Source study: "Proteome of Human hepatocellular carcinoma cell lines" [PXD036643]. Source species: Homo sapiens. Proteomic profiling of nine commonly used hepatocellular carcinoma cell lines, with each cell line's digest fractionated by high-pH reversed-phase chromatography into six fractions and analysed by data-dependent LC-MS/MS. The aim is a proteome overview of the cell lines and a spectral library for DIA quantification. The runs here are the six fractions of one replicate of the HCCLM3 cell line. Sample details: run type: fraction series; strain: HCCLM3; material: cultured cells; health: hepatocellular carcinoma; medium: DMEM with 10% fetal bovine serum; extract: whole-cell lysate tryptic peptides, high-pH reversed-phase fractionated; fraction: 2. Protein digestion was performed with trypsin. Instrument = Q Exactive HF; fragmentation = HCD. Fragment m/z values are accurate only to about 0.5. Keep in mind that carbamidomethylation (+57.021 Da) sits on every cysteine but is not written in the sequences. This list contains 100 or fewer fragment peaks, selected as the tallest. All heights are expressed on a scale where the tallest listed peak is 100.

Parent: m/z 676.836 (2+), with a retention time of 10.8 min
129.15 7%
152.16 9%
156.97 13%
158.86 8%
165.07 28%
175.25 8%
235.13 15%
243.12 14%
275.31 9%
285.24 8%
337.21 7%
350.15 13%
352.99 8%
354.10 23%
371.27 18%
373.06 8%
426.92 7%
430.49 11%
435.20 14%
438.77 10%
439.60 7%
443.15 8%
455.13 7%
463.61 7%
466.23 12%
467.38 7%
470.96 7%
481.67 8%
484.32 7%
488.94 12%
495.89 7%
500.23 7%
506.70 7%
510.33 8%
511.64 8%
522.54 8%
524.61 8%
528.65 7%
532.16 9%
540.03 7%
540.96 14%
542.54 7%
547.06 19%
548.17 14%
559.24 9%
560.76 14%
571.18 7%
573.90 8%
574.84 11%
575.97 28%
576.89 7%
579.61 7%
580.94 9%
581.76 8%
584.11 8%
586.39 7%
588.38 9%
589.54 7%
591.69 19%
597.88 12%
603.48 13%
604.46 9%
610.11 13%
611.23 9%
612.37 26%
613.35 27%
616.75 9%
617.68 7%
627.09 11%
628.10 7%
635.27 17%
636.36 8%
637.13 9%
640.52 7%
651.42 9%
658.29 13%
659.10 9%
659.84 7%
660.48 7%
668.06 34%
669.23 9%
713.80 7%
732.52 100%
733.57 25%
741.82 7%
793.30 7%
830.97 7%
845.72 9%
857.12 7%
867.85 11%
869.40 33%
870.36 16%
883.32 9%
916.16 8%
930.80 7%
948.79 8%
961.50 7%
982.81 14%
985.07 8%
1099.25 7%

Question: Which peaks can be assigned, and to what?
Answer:
175.25  y1 +R
635.27  y6
732.52  y7 +P
869.40  y8 +H
435.20  y8++
243.12  b2 +QN
371.27  b3 +Q
484.32  b4 +L
443.15  y4-H2O
354.10  b3-NH3
466.23  b4-H2O
668.06  prec-H2O++
636.36  y6 13C
733.57  y7 13C
870.36  y8 13C

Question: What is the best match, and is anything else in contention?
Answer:
1. QNQLHPSSAQSR [99%]

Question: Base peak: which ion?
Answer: The m/z 732.52 peak is y7, meaning the last 7 residues (PSSAQSR), charge 1+.

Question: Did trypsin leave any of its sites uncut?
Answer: The peptide contains none.

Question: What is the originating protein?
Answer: Adenomatous polyposis coli protein (APC, P25054), residues 1228 to 1239.